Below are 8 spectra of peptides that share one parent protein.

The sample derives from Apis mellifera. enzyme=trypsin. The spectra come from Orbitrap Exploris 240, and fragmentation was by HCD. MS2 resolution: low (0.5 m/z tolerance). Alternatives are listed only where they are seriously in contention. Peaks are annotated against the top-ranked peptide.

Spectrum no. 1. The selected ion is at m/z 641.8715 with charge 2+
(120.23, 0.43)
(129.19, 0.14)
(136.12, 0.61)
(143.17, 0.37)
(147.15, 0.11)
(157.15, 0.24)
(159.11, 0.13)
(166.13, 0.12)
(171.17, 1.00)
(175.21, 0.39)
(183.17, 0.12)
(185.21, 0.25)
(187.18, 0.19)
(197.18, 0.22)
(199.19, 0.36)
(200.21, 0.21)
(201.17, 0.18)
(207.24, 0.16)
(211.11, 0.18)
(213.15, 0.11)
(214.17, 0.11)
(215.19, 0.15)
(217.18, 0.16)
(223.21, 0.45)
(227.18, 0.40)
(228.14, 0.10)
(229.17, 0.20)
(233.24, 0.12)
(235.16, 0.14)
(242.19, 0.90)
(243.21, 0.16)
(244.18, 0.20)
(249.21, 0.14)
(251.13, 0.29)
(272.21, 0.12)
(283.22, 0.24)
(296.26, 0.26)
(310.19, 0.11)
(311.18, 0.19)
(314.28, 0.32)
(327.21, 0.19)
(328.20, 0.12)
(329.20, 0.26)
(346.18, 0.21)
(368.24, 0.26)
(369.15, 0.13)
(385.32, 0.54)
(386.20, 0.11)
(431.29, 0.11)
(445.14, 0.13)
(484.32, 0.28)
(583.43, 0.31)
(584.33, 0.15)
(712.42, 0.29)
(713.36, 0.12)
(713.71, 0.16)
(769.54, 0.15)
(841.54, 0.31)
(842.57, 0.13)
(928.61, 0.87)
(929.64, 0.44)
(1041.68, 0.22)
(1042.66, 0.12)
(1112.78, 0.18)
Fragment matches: 143.17 [a2], 157.15 [y1-H2O], 171.17 [b2], 175.21 [y1], 242.19 [b3], 327.21 [a4], 368.24 [y3-NH3], 385.32 [y3], 386.20 [y3 M+1], 484.32 [y4], 583.43 [y5], 584.33 [y5 M+1], 712.42 [y6], 713.36 [y6 M+1], 841.54 [y7], 842.57 [y7 M+1], 928.61 [y8], 929.64 [y8 M+1], 1041.68 [y9], 1042.66 [y9 M+1], 1112.78 [y10]
Top candidate: VAALSEEVVPLR
How sure: secure, 99%

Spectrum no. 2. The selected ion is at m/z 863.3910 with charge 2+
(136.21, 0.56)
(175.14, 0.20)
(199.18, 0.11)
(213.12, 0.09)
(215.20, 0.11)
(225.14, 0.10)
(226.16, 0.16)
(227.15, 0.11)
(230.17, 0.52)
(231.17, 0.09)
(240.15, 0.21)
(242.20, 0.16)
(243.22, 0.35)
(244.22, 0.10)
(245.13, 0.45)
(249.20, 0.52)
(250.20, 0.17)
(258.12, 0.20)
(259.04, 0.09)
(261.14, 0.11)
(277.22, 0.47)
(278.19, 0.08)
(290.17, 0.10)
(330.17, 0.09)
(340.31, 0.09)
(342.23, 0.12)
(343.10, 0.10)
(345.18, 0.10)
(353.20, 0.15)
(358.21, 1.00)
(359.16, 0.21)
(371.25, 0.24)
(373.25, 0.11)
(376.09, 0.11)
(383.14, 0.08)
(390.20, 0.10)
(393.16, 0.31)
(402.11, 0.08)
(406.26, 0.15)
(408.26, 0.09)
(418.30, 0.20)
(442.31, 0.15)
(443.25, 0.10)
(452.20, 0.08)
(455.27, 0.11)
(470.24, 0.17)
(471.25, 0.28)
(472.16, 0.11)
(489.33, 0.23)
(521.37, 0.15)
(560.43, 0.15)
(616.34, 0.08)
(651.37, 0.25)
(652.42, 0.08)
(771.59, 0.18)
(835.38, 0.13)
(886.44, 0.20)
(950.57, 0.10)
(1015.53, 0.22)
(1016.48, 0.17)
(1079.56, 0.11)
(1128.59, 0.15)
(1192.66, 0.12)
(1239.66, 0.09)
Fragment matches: 175.14 [y1], 249.20 [a2], 277.22 [b2], 290.17 [y2], 406.26 [b3], 418.30 [y3], 471.25 [y4-H2O], 472.16 [y4-H2O M+1], 489.33 [y4], 560.43 [y5], 835.38 [y7], 950.57 [y8], 1079.56 [y9], 1192.66 [y10]
Top candidate: YLEQLEDM[Oxidation]QAAQDR
How sure: secure, 99%

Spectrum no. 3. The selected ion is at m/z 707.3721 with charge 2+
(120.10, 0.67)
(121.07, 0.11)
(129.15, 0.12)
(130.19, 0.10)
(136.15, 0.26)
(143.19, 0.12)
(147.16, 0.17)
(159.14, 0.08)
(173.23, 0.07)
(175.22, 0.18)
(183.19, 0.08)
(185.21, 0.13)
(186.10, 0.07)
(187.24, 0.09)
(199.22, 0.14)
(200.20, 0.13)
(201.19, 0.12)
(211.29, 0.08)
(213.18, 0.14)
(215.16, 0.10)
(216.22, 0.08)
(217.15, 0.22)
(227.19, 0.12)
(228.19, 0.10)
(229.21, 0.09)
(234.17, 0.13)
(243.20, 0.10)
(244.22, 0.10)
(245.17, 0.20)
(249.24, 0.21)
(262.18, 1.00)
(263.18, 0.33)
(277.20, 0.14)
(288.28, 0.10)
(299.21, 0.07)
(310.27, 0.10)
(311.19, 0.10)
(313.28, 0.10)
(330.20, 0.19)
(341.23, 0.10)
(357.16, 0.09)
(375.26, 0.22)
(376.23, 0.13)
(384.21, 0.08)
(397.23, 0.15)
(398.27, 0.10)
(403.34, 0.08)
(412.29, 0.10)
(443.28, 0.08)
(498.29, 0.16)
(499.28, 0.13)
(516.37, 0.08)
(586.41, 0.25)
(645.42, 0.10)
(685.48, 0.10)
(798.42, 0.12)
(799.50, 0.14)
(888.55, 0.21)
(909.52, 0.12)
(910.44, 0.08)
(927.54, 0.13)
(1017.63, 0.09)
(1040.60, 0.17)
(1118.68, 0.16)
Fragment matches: 129.15 [y1-H2O], 136.15 [imm(Y)], 147.16 [y1], 234.17 [a2], 244.22 [b2-H2O], 245.17 [b2-NH3], 262.18 [b2], 310.27 [y2], 357.16 [b3-H2O], 375.26 [b3], 397.23 [y3], 498.29 [y4], 685.48 [b6-H2O], 798.42 [y7], 799.50 [b7-H2O], 888.55 [a8], 909.52 [y8-NH3], 910.44 [y8-NH3 M+1], 1017.63 [b9]
Top candidate: FNLLQSNVTSYK
How sure: secure, 99%

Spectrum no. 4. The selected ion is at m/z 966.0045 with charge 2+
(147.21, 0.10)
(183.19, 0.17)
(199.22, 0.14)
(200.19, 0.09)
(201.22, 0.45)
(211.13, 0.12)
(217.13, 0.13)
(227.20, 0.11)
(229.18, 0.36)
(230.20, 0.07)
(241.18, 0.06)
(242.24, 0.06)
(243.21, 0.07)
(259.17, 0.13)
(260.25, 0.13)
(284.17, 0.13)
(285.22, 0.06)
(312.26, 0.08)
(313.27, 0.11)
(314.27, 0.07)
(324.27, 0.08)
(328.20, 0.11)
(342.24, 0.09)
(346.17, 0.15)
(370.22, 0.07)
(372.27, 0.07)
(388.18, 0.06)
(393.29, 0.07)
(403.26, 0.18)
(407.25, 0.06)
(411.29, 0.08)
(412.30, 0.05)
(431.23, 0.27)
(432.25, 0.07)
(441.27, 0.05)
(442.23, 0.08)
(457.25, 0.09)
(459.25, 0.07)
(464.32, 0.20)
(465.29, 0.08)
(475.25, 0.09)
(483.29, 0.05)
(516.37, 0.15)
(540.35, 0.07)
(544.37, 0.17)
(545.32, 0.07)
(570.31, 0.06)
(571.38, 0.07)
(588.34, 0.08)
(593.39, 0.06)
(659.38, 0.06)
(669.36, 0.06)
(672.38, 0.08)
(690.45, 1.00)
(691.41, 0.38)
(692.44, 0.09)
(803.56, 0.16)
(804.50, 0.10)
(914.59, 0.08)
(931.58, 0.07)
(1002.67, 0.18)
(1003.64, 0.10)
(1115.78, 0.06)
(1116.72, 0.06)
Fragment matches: 147.21 [y1], 201.22 [a2], 211.13 [b2-H2O], 229.18 [b2], 243.21 [y2-NH3], 260.25 [y2], 324.27 [b3-H2O], 342.24 [b3], 407.25 [y3], 411.29 [b4-H2O], 464.32 [y4], 465.29 [y4 M+1], 540.35 [b5-H2O], 593.39 [y5], 659.38 [a6], 669.36 [b6-H2O], 672.38 [y6-H2O], 690.45 [y6], 691.41 [y6 M+1], 803.56 [y7], 804.50 [y7 M+1], 914.59 [y8-NH3], 931.58 [y8], 1002.67 [y9], 1003.64 [y9 M+1], 1115.78 [y10]
Top candidate: EVLSEEELAQIPEGFIK
How sure: secure, 99%

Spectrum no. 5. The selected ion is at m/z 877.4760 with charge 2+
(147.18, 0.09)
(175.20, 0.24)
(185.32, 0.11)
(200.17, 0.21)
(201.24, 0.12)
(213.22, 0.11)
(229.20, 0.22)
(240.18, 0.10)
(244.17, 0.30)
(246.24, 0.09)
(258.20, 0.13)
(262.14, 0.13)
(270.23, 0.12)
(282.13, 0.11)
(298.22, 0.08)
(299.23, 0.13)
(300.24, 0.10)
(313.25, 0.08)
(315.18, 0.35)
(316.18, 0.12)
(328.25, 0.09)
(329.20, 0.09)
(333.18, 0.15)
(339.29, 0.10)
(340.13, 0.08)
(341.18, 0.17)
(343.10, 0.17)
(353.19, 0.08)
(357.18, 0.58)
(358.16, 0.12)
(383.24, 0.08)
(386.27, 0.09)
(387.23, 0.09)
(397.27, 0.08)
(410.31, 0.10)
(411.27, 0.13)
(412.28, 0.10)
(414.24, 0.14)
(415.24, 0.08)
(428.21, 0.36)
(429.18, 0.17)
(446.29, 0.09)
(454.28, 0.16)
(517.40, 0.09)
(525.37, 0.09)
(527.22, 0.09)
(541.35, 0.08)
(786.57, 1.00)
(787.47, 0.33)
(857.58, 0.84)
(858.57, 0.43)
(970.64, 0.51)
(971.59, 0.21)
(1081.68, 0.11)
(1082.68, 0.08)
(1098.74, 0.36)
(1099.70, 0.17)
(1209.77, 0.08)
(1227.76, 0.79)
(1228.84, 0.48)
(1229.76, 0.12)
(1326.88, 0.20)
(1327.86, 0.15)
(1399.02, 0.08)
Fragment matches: 175.20 [y1], 229.20 [b2], 244.17 [y2-H2O], 262.14 [y2], 329.20 [a3], 333.18 [y3], 339.29 [b3-H2O], 357.18 [b3], 358.16 [b3 M+1], 410.31 [b4-H2O], 411.27 [b4-NH3], 428.21 [b4], 446.29 [y4], 517.40 [y5], 527.22 [b5], 786.57 [y8], 787.47 [y8 M+1], 857.58 [y9], 858.57 [y9 M+1], 970.64 [y10], 971.59 [y10 M+1], 1081.68 [y11-NH3], 1082.68 [y11-NH3 M+1], 1098.74 [y11], 1099.70 [y11 M+1], 1227.76 [y12], 1228.84 [y12 M+1], 1326.88 [y13], 1327.86 [y13 M+1]
Top candidate: LDQAVEQLAPTAAIASR
How sure: secure, 99%

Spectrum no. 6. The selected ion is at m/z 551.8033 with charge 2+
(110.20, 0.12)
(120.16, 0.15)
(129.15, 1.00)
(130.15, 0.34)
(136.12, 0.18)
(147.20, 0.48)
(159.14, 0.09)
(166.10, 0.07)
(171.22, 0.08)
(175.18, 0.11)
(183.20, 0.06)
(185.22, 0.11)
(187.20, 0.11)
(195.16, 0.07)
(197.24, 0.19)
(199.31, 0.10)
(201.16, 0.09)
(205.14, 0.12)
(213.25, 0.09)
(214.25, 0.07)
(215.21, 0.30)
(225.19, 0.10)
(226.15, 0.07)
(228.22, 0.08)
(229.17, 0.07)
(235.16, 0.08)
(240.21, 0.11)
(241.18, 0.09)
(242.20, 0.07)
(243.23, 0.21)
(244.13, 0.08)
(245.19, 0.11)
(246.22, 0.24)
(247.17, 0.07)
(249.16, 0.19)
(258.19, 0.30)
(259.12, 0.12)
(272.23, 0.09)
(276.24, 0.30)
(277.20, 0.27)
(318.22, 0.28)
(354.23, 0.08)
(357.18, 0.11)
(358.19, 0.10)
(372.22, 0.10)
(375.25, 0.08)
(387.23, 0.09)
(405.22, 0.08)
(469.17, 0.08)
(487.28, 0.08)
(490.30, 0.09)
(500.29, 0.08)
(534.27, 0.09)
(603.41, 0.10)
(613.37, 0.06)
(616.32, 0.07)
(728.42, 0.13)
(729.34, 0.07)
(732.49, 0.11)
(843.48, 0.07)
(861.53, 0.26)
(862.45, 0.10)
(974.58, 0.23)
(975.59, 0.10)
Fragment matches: 129.15 [y1-H2O], 147.20 [y1], 225.19 [b2-NH3], 228.22 [y2-H2O], 246.22 [y2], 354.23 [b3-NH3], 375.25 [y3], 490.30 [y4], 500.29 [b4], 603.41 [y5], 613.37 [b5], 728.42 [b6], 729.34 [b6 M+1], 732.49 [y6], 843.48 [y7-H2O], 861.53 [y7], 862.45 [y7 M+1], 974.58 [y8], 975.59 [y8 M+1]
Top candidate: KLEELDEVK
How sure: secure, 99%

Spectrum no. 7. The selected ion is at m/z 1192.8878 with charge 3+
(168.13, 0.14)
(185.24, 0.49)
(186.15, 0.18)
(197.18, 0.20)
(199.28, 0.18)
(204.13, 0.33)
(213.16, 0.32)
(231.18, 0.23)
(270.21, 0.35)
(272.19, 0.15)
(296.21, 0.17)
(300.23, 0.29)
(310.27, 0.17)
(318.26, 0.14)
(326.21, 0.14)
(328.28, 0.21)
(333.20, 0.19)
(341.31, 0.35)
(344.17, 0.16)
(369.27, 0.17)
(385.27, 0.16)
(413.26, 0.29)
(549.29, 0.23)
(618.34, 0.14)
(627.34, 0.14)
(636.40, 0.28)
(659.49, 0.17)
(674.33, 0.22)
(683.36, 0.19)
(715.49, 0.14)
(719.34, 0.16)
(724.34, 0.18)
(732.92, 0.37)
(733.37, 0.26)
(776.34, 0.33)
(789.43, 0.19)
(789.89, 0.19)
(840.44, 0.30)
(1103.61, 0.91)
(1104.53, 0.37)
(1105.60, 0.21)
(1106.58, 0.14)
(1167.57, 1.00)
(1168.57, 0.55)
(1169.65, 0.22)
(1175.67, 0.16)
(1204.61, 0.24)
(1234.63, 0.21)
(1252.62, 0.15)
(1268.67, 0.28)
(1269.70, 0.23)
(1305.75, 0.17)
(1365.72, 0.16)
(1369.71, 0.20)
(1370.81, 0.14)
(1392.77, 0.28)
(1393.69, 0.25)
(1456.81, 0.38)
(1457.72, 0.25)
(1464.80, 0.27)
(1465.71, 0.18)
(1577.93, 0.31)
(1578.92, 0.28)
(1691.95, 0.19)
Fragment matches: 185.24 [a2], 213.16 [b2], 270.21 [b3], 300.23 [b6(2+)], 333.20 [y3], 341.31 [a4], 369.27 [b4], 549.29 [y5], 618.34 [y6-H2O], 636.40 [y6], 732.92 [b13(2+)], 789.43 [b14(2+)], 840.44 [y8], 1103.61 [y30(3+)], 1167.57 [y11], 1168.57 [y11 M+1], 1234.63 [b11], 1268.67 [y12], 1269.70 [y12 M+1], 1369.71 [y13], 1370.81 [y13 M+1], 1456.81 [y14], 1457.72 [y14 M+1], 1464.80 [b13], 1465.71 [b13 M+1], 1577.93 [b14], 1578.92 [b14 M+1]
Top candidate: VLGVDDQQHNQTEIITESISTTPTEGM[Oxidation]SSEGEK
How sure: secure, 98%

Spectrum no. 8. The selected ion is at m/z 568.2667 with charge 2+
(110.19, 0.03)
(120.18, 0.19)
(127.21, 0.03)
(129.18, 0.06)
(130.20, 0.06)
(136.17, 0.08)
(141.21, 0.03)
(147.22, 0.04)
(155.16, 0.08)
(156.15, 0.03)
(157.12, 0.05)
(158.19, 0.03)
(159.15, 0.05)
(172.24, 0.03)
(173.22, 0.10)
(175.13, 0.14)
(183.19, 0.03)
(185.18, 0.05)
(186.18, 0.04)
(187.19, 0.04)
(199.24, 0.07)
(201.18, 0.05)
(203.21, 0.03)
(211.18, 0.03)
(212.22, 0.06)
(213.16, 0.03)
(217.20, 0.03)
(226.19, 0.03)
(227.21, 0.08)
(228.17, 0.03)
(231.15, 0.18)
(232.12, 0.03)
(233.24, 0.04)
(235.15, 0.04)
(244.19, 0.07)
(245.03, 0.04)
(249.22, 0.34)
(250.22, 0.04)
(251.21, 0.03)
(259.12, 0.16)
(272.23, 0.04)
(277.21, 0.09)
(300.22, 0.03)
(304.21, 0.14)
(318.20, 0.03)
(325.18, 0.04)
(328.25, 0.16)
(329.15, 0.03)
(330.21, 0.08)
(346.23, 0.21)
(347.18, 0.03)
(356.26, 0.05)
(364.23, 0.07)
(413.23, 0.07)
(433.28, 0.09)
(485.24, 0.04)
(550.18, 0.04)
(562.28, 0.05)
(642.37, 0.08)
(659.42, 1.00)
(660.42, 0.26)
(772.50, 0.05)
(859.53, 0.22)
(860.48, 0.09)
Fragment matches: 120.18 [imm(F)], 175.13 [y1], 249.22 [a2], 259.12 [b2-H2O], 277.21 [b2], 304.21 [y2], 330.21 [y5(2+)], 346.23 [b3-H2O], 364.23 [b3], 433.28 [y3], 562.28 [y4], 642.37 [y5-NH3], 659.42 [y5], 660.42 [y5 M+1], 772.50 [y6], 859.53 [y7], 860.48 [y7 M+1]
Top candidate: EFSIPEEER
How sure: secure, 99%

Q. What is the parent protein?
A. Nucleoprotein TPR (LOC412508, A0A7M7GU02).